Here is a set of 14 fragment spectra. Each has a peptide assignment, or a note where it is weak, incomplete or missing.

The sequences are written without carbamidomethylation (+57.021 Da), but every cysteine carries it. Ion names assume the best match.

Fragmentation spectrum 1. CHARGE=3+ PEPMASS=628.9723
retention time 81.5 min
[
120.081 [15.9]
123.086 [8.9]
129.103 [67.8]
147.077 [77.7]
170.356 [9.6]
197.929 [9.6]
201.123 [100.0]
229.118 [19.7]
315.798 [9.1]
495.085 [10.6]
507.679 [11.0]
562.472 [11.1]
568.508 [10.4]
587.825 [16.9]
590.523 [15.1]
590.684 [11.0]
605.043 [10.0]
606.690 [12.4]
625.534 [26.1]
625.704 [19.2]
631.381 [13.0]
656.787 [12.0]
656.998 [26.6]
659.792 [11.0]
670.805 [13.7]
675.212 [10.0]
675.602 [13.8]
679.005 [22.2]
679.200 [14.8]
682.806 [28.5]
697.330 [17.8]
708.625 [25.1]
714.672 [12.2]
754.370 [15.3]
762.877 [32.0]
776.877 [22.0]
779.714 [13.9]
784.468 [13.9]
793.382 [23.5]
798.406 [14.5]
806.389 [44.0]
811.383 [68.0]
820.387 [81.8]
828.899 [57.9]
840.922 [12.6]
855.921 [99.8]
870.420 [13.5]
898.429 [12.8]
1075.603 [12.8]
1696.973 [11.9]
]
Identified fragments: 147.077 y2; 793.382 y16++; 828.899 y17++; 229.118 b2; 776.877 b15++; 820.387 b16++; 898.429 b18++; 811.383 b16-H2O++; 201.123 a2; 120.081 F immonium
First choice: DIAFSRAGGGRDMFASVGA 90%
Theoretical neutral mass: 1883.8948 Da
Error: +0.1 ppm
Order not shown by the fragments: D1-I2, F4-A15

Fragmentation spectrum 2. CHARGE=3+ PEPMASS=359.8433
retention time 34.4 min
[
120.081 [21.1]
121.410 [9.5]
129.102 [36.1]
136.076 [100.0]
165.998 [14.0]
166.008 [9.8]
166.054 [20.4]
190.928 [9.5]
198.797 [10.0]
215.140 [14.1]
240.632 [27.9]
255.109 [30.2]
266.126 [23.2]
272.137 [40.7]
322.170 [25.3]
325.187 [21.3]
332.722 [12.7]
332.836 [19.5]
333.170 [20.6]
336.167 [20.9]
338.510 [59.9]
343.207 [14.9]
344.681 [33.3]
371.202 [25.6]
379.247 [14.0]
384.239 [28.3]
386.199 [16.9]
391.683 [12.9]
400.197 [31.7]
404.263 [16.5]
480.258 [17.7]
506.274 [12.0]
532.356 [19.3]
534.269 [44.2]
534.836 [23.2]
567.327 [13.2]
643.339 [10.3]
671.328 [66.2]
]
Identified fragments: -
First choice: unassigned

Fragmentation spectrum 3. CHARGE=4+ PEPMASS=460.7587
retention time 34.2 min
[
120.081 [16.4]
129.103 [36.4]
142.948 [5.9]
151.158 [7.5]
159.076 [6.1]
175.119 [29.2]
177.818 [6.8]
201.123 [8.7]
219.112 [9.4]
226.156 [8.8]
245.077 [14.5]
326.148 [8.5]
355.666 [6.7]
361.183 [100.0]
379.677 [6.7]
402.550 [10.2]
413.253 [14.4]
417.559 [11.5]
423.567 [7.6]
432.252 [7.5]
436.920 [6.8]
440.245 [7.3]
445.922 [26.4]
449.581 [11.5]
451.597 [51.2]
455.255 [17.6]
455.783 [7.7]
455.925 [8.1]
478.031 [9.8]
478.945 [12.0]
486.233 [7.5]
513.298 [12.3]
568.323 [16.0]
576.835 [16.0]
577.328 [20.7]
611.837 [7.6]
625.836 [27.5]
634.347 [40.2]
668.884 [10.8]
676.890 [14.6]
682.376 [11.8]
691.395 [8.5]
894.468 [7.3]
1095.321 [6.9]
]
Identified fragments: 175.119 y1; 361.183 y3; 513.298 b9++; 577.328 b10++; 634.347 b11++; 668.884 y12-H2O++; 440.245 b8-H2O++; 568.323 b10-H2O++; 625.836 b11-NH3++; 682.376 b12-NH3++; 201.123 a2
First choice: DLRTPARSKQNLVGER 90%
Theoretical neutral mass: 1839.0075 Da
Error: -1.0 ppm
Order not shown by the fragments: D1-K9, L12-V13, G14-E15

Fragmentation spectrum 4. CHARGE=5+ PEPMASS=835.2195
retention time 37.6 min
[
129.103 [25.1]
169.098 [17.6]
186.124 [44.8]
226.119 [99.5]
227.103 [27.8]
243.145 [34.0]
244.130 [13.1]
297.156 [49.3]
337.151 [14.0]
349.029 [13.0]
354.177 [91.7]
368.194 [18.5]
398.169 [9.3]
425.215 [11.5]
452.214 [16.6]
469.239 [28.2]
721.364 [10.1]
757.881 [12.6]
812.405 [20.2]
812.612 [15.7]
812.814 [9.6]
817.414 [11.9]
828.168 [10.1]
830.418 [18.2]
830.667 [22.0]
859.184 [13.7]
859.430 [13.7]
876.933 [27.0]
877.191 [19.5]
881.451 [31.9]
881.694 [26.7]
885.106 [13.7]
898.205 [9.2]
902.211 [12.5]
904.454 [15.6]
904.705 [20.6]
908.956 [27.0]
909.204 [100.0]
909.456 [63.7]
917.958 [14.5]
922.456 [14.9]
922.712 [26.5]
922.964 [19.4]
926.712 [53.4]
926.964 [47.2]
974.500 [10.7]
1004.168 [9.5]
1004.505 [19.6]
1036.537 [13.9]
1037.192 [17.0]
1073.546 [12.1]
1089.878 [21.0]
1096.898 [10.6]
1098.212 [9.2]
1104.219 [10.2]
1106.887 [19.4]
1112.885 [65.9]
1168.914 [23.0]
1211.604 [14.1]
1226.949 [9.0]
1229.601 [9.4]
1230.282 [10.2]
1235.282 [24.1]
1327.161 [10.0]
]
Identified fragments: 244.130 y2; 469.239 y4; 917.958 y18++; 757.881 b15++; 1004.168 b28+++; 1112.885 b32+++; 1168.914 b34+++; 1211.604 b35+++; 1235.282 b36+++; 226.119 y2-H2O; 227.103 y2-NH3; 354.177 y3-H2O; 452.214 y4-NH3; 908.956 y18-H2O++; 909.456 y18-NH3++; 398.169 b4-H2O; 926.964 b18-NH3++; 297.156 PAQ internal; 368.194 APAQ internal; 425.215 QAPQ internal; 1004.505 b28+++ 13C
First choice: DDGKPKAQEASTSAKQARNPQESQVKTEPGTAPAQAPQQP 60%

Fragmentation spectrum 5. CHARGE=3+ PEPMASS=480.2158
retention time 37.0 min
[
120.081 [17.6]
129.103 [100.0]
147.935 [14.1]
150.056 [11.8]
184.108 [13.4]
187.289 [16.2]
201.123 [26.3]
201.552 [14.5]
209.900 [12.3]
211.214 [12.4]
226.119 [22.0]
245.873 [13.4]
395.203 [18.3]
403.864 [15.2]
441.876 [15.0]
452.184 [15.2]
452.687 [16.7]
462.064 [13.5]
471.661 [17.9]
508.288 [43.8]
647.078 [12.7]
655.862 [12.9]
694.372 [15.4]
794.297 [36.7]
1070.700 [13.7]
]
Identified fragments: 395.203 y3; 508.288 y4; 441.876 y10+++; 794.297 b6
First choice: DDRYEDHLYRG 90%
Theoretical neutral mass: 1437.6273 Da
Error: -1.2 ppm
Order not shown by the fragments: D2-D6, Y9-G11

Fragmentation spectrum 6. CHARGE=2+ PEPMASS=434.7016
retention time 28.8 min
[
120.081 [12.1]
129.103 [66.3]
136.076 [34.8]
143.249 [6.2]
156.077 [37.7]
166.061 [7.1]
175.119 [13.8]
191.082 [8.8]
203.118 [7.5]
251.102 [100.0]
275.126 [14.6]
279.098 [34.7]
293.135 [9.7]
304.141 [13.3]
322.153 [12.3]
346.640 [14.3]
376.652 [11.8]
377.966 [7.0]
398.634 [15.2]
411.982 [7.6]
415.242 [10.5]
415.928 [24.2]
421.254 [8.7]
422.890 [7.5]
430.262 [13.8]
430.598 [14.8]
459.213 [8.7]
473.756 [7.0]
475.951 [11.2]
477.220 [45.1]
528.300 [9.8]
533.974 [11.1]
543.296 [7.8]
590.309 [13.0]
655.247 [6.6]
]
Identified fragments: 156.077 y1; 293.135 y2; 477.220 y4; 590.309 y5; 279.098 b2; 275.126 y2-H2O; 459.213 y4-H2O; 251.102 a2; 304.141 PSH-H2O internal; 322.153 PSH internal; 136.076 Y immonium
First choice: DYLPSHH 75%

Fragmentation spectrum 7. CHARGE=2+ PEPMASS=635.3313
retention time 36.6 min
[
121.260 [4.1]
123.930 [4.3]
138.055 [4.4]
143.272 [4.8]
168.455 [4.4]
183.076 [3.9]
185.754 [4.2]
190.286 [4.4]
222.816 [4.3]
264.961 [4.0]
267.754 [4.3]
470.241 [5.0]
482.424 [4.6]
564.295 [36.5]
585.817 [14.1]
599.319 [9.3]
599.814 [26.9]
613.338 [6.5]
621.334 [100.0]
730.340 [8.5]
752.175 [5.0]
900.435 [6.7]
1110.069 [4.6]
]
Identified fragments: -
First choice: none found

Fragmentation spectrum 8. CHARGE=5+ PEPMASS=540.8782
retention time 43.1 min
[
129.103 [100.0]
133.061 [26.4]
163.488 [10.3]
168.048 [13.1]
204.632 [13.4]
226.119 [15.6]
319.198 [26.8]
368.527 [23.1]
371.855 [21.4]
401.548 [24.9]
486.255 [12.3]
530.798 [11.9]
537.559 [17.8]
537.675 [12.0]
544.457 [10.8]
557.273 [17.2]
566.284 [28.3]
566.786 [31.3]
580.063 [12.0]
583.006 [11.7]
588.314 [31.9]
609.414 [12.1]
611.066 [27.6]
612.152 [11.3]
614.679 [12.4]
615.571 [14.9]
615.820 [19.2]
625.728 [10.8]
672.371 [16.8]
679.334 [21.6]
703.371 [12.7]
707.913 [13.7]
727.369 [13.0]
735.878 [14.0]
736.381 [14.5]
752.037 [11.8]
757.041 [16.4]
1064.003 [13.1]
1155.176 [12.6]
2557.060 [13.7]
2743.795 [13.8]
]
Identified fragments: 319.198 y3; 679.334 y12++; 735.878 y13++; 566.284 b10++; 615.820 b11++; 672.371 b12++; 757.041 b20+++; 727.369 y13-NH3++; 226.119 b2-H2O; 557.273 b10-H2O++; 566.786 b10++ 13C; 736.381 y13++ 13C
First choice: DKKGVDRACTVISKEHDEEALTKA 60%

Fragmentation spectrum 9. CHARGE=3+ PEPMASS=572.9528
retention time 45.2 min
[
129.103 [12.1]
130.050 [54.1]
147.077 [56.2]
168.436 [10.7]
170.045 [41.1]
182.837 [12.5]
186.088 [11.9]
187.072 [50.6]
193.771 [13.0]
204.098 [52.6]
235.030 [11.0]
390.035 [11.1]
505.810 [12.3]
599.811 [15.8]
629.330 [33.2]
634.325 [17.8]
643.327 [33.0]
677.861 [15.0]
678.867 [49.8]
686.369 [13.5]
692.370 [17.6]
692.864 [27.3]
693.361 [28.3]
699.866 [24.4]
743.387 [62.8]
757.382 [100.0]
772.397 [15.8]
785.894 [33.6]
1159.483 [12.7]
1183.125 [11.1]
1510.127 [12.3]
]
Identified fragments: 147.077 y1; 204.098 y2; 599.811 b10++; 643.327 b11++; 692.864 b12++; 757.382 b13++; 785.894 b14++; 130.050 y1-NH3; 186.088 y2-H2O; 187.072 y2-NH3; 634.325 b11-H2O++; 693.361 b12++ 13C
First choice: DRQLACARINSVEGQ 90%
Theoretical neutral mass: 1715.8373 Da
Error: -0.4 ppm
Order not shown by the fragments: D1-N10

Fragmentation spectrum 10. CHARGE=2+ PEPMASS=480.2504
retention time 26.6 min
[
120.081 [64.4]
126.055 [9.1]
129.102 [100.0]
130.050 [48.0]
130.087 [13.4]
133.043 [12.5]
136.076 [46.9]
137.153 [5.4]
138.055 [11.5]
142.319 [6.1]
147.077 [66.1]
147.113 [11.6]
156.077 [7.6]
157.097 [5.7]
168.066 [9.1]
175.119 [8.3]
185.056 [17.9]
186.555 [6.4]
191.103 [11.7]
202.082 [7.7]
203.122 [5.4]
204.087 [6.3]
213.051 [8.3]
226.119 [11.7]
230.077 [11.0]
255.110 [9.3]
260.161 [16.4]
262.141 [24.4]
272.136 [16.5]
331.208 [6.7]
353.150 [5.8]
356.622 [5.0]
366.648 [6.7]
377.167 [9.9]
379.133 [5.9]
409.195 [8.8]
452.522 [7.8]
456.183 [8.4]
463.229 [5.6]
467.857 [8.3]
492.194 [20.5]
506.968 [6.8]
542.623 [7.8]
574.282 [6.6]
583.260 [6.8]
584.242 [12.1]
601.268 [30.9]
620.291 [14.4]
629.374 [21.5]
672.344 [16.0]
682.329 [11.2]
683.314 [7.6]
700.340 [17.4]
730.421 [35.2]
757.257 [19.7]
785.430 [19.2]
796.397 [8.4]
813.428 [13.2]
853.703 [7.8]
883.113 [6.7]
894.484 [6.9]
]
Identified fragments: 147.077 y1; 260.161 y2; 629.374 y5; 730.421 y6; 230.077 b2; 601.268 b5; 700.340 b6; 813.428 b7; 130.050 y1-NH3; 213.051 b2-NH3; 583.260 b5-H2O; 584.242 b5-NH3; 682.329 b6-H2O; 683.314 b6-NH3; 796.397 b7-NH3; 202.082 a2; 672.344 a6; 785.430 a7
First choice: DNTNRVLQ 95%
Theoretical neutral mass: 958.4832 Da
Error: +3.2 ppm
Order not shown by the fragments: D1-N2, N4-R5

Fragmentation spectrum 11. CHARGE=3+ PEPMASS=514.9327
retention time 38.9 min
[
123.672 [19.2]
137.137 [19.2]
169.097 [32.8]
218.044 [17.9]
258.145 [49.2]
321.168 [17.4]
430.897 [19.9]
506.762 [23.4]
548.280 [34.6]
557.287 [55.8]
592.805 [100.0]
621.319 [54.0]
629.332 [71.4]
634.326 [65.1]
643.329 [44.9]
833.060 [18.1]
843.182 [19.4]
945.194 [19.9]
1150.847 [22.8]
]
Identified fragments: -
First choice: not identified

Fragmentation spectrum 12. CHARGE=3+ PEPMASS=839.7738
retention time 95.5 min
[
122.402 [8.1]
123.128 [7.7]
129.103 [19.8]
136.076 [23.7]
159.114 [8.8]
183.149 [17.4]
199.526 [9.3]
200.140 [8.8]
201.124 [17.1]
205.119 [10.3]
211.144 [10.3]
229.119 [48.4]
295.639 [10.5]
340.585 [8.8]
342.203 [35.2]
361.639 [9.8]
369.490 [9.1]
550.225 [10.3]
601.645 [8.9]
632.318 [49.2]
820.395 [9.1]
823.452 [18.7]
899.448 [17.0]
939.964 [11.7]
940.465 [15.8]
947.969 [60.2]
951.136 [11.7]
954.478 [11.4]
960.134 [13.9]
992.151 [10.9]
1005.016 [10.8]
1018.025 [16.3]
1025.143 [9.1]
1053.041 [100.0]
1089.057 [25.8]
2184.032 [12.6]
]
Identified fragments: 899.448 y15++; 947.969 y16++; 1053.041 y18++; 229.119 b2; 342.203 b3; 201.124 a2; 183.149 PL-CO internal; 211.144 PL internal
First choice: DLLAPLPPSNPLLQPQTCRRCA 60%

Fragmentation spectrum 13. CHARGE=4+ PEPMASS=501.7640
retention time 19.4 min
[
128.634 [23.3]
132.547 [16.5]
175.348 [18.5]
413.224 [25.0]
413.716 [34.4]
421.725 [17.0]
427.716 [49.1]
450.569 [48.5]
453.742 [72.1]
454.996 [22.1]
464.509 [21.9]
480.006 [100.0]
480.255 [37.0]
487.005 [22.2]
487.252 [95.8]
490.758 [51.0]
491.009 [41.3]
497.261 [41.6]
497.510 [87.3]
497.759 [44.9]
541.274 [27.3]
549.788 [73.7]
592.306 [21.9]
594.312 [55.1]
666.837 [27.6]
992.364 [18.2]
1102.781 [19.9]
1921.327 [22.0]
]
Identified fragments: -
First choice: no reliable match

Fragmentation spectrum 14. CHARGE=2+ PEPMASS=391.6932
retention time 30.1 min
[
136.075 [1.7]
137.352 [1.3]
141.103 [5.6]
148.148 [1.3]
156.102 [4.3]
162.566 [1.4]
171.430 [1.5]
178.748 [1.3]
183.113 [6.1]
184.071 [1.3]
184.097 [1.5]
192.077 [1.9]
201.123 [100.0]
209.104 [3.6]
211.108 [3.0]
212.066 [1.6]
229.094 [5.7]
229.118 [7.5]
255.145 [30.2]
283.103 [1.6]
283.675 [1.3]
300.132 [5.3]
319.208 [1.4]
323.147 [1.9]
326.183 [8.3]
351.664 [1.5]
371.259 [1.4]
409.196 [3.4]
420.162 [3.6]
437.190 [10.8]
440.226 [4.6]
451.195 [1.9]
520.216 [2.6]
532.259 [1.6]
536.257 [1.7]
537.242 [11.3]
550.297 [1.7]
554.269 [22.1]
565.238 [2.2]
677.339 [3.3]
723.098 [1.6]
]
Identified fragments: 255.145 y2; 326.183 y3; 440.226 y4; 554.269 y5; 229.118 b2; 537.242 y5-NH3; 211.108 b2-H2O; 201.123 a2; 209.104 AH internal; 229.094 NN internal; 300.132 NNA internal; 323.147 NAH internal; 437.190 NNAH internal
First choice: DLNNAHV 80%

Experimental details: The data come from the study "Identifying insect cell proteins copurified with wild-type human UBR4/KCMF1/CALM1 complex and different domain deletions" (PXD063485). The sample was taken from Trichoplusia ni. The sample: strain: High Five cells; material: purified recombinant human UBR4/KCMF1/CALM1 complex with copurified insect proteins; extract: HisTrap affinity and size-exclusion purification. Enzyme used for proteolysis: Asp-N. Spectra were recorded on Orbitrap Exploris 480 using HCD fragmentation.